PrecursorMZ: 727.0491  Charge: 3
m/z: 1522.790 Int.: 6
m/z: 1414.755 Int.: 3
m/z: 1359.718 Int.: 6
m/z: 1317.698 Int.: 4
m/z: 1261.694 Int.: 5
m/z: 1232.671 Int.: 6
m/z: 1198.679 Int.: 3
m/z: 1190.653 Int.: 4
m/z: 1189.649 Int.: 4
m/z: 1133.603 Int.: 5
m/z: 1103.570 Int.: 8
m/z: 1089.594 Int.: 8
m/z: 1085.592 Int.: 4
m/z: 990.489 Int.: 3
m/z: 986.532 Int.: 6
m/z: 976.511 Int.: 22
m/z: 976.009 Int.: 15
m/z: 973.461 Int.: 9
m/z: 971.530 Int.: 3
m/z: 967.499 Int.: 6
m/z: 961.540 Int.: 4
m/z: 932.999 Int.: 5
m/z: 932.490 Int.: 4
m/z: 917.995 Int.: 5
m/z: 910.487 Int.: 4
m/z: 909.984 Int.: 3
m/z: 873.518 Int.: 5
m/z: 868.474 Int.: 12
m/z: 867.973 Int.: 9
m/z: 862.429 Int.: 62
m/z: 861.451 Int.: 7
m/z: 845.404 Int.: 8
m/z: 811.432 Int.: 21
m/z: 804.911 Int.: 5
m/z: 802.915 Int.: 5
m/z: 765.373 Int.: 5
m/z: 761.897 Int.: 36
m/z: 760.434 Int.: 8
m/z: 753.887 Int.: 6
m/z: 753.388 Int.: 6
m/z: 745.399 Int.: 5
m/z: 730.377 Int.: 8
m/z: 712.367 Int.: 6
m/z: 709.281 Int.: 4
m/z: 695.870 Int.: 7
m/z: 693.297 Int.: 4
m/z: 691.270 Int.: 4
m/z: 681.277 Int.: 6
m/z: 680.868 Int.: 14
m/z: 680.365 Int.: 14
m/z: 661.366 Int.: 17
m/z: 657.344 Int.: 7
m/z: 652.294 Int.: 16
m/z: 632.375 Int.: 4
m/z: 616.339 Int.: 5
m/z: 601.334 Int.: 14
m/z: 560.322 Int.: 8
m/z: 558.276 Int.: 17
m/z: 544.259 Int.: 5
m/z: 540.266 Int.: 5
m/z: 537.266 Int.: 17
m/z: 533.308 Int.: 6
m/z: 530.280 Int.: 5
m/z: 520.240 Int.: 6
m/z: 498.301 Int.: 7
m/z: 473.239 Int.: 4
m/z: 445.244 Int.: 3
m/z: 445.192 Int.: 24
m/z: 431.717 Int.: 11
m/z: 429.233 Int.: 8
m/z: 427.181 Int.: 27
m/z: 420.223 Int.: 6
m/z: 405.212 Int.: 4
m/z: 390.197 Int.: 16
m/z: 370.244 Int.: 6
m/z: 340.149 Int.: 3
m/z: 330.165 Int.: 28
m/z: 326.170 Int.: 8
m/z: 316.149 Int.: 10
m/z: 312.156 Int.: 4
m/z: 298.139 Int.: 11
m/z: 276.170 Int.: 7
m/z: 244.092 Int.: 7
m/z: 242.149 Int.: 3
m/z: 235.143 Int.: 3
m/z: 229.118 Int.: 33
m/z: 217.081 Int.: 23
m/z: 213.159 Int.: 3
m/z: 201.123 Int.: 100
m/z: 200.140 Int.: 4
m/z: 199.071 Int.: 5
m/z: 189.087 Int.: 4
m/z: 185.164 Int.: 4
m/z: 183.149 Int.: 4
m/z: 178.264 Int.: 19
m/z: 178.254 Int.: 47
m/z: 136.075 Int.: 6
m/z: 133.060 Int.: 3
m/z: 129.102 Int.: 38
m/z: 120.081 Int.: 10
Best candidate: DISELVYGAKLQPLDFKEN [firm, 99%]
Mods: none | Formula: C99H155N23O32 | Species: Homo sapiens | Order not fixed by the main ion series: D1-I2, G8-A9, K17-E18
Fragment assignments: [(120.08, "imm F"), (133.06, "y1"), (136.08, "imm Y"), (185.16, "int LV-CO"), (189.09, "int SE-CO"), (199.07, "int SE-H2O"), (200.14, "int AK"), (201.12, "a2"), (213.16, "int LV"), (217.08, "int SE"), (229.12, "b2"), (242.15, "int LQ"), (244.09, "y2-H2O"), (276.17, "int FK"), (298.14, "b3-H2O"), (312.16, "int ISE-H2O"), (316.15, "b3"), (326.17, "int PLD"), (330.17, "int ISE"), (370.24, "int KLQ"), (390.20, "y3"), (405.21, "int FKE"), (420.22, "int YGAK"), (427.18, "b4-H2O"), (429.23, "int SELV"), (431.72, "y7++"), (445.19, "b4"), (473.24, "int PLDF"), (520.24, "y4-NH3"), (530.28, "a5"), (537.27, "y4"), (540.27, "b5-H2O"), (558.28, "b5"), (601.33, "int PLDFK"), (616.34, "y10++"), (652.29, "y5"), (657.34, "b6"), (680.37, "y12++"), (680.87, "y12++ iso1"), (730.38, "int PLDFKE"), (753.39, "y13-NH3++"), (753.89, "y13-NH3++ iso1"), (761.90, "y13++"), (765.37, "y6"), (802.92, "y14-NH3++"), (811.43, "y14++"), (845.40, "y7-NH3"), (862.43, "y7"), (867.97, "y15++"), (868.47, "y15++ iso1"), (932.49, "y16++"), (933.00, "y16++ iso1"), (967.50, "y17-NH3++"), (973.46, "y8-NH3"), (976.01, "y17++"), (976.51, "y17++ iso1"), (990.49, "y8"), (1103.57, "y9"), (1189.65, "b11"), (1190.65, "b11 iso1"), (1317.70, "b12"), (1359.72, "y12"), (1414.76, "b13"), (1522.79, "y13")]

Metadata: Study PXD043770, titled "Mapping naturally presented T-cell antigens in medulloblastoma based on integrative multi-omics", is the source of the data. Sample organism: Homo sapiens. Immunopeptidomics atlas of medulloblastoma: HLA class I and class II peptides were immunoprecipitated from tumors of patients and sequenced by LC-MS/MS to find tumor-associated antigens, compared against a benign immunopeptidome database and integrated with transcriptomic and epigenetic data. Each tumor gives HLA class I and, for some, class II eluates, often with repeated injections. Recorded for this sample: material: brain tumor tissue; clinical group: medulloblastoma; extract: HLA class II immunoprecipitation (Tü39 and L243). Protease: none. Fragmentation was carried out by HCD, with Orbitrap Fusion Lumos as the instrument.